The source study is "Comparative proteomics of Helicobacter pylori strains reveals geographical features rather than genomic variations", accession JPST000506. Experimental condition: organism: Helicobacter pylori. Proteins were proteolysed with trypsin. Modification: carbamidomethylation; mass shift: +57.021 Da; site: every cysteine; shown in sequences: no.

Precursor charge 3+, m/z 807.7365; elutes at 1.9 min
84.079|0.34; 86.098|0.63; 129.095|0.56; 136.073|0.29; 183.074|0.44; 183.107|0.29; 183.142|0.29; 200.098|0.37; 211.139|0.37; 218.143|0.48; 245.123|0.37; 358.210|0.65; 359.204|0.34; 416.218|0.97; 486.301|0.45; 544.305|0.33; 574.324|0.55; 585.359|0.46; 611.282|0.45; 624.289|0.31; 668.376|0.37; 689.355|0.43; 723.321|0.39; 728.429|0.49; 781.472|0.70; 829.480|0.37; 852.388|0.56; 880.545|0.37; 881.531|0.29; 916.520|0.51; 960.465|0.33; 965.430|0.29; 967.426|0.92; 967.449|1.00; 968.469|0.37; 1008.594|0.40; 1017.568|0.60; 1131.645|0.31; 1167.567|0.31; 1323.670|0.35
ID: (pyro)-QALKPFLVQMDSIDYDENIAK
Est. probability: 90%
Mods: cyclisation to pyroglutamate on the N-terminus
Chemical formula: C109H169N25O35S
Bonds covered: 9 of 20
Precursor neutral mass: 2420.188 Da
Explained peaks:
84.079|0.34 "?"; 86.098|0.63 "L/I immonium"; 129.095|0.56 "?"; 136.073|0.29 "Y immonium"; 183.074|0.44 "b2"; 183.107|0.29 "?"; 183.142|0.29 "?"; 200.098|0.37 "?"; 211.139|0.37 "?"; 218.143|0.48 "?"; 245.123|0.37 "?"; 358.210|0.65 "?"; 359.204|0.34 "?"; 416.218|0.97 "?"; 486.301|0.45 "?"; 544.305|0.33 "?"; 574.324|0.55 "y5"; 585.359|0.46 "?"; 611.282|0.45 "?"; 624.289|0.31 "?"; 668.376|0.37 "b6"; 689.355|0.43 "y6"; 723.321|0.39 "?"; 728.429|0.49 "?"; 781.472|0.70 "b7"; 829.480|0.37 "?"; 852.388|0.56 "?"; 880.545|0.37 "b8"; 881.531|0.29 "?"; 916.520|0.51 "?"; 960.465|0.33 "?"; 965.430|0.29 "?"; 967.426|0.92 "y8"; 967.449|1.00 "?"; 968.469|0.37 "?"; 1008.594|0.40 "b9"; 1017.568|0.60 "?"; 1131.645|0.31 "?"; 1167.567|0.31 "y10"; 1323.670|0.35 "b12-18"